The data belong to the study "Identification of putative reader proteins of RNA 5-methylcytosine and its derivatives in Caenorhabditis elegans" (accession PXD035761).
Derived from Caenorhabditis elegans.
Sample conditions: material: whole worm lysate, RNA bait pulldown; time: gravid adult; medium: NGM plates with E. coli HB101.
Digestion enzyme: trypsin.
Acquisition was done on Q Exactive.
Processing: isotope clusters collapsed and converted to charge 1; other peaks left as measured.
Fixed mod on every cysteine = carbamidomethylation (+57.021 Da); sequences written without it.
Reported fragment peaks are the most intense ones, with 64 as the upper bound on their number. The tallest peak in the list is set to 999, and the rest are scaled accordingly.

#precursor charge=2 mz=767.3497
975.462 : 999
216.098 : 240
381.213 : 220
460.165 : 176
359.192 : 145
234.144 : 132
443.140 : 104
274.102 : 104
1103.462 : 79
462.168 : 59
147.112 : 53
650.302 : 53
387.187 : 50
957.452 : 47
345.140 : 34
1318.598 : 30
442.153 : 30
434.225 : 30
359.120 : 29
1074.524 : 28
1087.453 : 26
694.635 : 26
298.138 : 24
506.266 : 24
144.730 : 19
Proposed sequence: TNEDVPVETDASEK [0.99]
Modified residues: none | Molecular formula: C62H100N16O29 | Calculated monoisotopic mass: 1532.6842 Da | Precursor mass error: +0.4 ppm | Share of listed intensity explained: 71% | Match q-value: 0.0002 | Neutral mass: 1532.685 Da
Peak assignments:
975.462 : 999 y9
216.098 : 240 b2
381.213 : 220 unassigned
460.165 : 176 b4
359.192 : 145 unassigned
234.144 : 132 unassigned
443.140 : 104 b4-NH3
274.102 : 104 int(DAS)
1103.462 : 79 unassigned
462.168 : 59 unassigned
147.112 : 53 y1
650.302 : 53 y6
387.187 : 50 unassigned
957.452 : 47 y9-H2O
345.140 : 34 b3
1318.598 : 30 y12
442.153 : 30 b4-H2O
434.225 : 30 y4
359.120 : 29 int(NED)
1074.524 : 28 y10
1087.453 : 26 unassigned
694.635 : 26 unassigned
298.138 : 24 unassigned
506.266 : 24 unassigned
144.730 : 19 unassigned